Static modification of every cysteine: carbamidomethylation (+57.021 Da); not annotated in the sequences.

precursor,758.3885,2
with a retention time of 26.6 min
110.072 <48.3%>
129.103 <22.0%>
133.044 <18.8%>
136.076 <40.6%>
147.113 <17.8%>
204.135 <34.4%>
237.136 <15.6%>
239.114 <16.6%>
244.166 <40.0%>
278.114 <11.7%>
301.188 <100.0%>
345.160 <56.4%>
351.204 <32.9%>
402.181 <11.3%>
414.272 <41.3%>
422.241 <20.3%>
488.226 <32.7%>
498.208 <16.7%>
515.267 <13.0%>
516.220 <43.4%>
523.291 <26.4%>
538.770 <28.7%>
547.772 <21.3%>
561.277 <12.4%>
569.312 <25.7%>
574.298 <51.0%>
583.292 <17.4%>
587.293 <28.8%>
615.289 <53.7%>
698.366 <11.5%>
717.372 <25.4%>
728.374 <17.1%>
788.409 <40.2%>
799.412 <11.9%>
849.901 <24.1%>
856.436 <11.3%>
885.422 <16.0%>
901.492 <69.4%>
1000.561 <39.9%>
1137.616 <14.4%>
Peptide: GGYTHVIAGHTAFGK
Assignment confidence: almost certain, 99%
Mods: none
Molecular formula: C69H102N20O19
Calculated monoisotopic mass: 1514.7630 Da
Precursor error: -0.4 ppm
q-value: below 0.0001
Order not fixed by the main ion series: G1-Y3
Peak annotations:
110.072 <48.3%> immonium H
129.103 <22.0%> y_1-H2O
133.044 <18.8%> n/a
136.076 <40.6%> immonium Y
147.113 <17.8%> y_1
204.135 <34.4%> y_2
237.136 <15.6%> internal-HV
239.114 <16.6%> internal-TH
244.166 <40.0%> n/a
278.114 <11.7%> b_3
301.188 <100.0%> n/a
345.160 <56.4%> n/a
351.204 <32.9%> y_3
402.181 <11.3%> internal-YTH
414.272 <41.3%> n/a
422.241 <20.3%> y_4
488.226 <32.7%> a_5
498.208 <16.7%> b_5-H2O
515.267 <13.0%> n/a
516.220 <43.4%> b_5
523.291 <26.4%> y_5
538.770 <28.7%> b_11-H2O++
547.772 <21.3%> b_11++
561.277 <12.4%> n/a
569.312 <25.7%> y_11++
574.298 <51.0%> n/a
583.292 <17.4%> b_12++
587.293 <28.8%> a_6
615.289 <53.7%> b_6
698.366 <11.5%> n/a
717.372 <25.4%> y_7
728.374 <17.1%> b_7
788.409 <40.2%> y_8
799.412 <11.9%> b_8
849.901 <24.1%> n/a
856.436 <11.3%> b_9
885.422 <16.0%> n/a
901.492 <69.4%> y_9
1000.561 <39.9%> y_10
1137.616 <14.4%> y_11

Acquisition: The sample is from Fusarium graminearum. Experimental condition: extract: stress granule-enriched fraction. Proteolysis: trypsin. Data were collected on Q Exactive.